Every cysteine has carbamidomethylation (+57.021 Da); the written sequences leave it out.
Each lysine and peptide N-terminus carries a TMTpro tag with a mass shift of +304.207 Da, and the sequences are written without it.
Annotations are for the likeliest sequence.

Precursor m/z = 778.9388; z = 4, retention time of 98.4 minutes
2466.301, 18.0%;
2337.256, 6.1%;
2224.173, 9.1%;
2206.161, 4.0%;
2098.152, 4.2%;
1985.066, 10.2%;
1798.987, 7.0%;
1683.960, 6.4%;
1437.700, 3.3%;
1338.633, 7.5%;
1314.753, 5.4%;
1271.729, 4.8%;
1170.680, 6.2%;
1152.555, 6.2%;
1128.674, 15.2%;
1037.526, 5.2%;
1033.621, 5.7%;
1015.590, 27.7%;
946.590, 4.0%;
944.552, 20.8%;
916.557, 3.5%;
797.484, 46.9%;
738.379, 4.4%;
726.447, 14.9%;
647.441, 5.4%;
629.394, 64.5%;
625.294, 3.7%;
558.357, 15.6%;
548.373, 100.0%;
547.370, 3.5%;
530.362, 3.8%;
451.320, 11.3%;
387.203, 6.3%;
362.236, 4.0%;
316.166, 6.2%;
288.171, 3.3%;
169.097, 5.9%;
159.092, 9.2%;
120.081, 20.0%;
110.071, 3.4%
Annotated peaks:
548.37 y2
629.39 b4
797.48 b6
1015.59 b8
944.55 b7
120.08 imm F
2466.30 b21
558.36 b3
1128.67 b9
726.45 b5
451.32 y1
1985.07 y15
159.09 imm W
2224.17 b19
1798.99 y14
1683.96 y13
387.20 int(APAF)
1170.68 y8
316.17 int(PAF)
2337.26 b20
169.10 int(AP)
1033.62 y7
1314.75 b10
647.44 y3
1271.73 y9
2098.15 y16
2206.16 b19-H2O
946.59 y6
362.24 b1
530.36 a3
916.56 a7
110.07 imm H
First choice: GPVAPAFALWDGELLTHSGLEVPK
P(correct): 99%
Chemical formula: C133[13C]14H228N30[15N]4O39; Theoretical neutral mass: 3111.7254 Da; Precursor mass error: +0.2 ppm; Share of listed intensity explained: 93%; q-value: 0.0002; Protein match: SPRY domain-containing protein 4 (Spryd4, Q4FZT8); Location: 182-205; Order not shown by the fragments: P2-V3, G12-L15

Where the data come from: The sample originates from Rattus norvegicus. Recorded for this sample: material: hippocampus; time: young adult (8 weeks old at start); tmt mix: ethanol gavage and water gavage rats; fraction: 10. Proteins were digested with trypsin. Instrument: Q Exactive HF.